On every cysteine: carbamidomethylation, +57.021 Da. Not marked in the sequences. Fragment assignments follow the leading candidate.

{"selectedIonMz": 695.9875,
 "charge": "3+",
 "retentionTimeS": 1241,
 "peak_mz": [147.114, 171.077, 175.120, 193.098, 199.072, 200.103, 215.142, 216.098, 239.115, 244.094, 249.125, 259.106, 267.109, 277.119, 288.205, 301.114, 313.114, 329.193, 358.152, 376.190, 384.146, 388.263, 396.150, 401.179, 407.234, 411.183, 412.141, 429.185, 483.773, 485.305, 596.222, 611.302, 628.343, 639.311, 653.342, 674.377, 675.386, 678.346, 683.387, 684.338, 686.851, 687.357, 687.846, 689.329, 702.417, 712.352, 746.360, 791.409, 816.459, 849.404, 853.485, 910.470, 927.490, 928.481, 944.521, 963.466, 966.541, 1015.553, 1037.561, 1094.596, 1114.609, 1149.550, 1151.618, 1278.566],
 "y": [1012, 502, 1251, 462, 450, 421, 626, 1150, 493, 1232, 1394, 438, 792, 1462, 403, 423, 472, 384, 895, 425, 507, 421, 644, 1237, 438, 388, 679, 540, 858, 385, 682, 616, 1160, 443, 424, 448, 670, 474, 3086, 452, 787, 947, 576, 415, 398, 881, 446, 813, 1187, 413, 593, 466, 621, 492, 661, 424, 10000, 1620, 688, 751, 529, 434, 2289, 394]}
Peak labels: y1 at 175.12; a2 at 239.12; b2 at 267.11; y2 at 288.21; b3 at 396.15; b5 at 596.22; y4 at 611.30; y11 2+ at 689.33; y5 at 712.35; y6 at 849.40; y7 at 963.47; y10 at 1278.57
Rank 1: (fo)-THEAEIVEGENHTYCIR [about even]
Precursor neutral mass: 2084.941 Da

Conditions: Species of origin: Homo sapiens. Experimental condition: material: kidney biopsy, formalin-fixed paraffin-embedded; clinical group: focal segmental glomerulosclerosis (children). Digested with trypsin. Tandem mass spectra were obtained on Q Exactive HF by means of HCD fragmentation.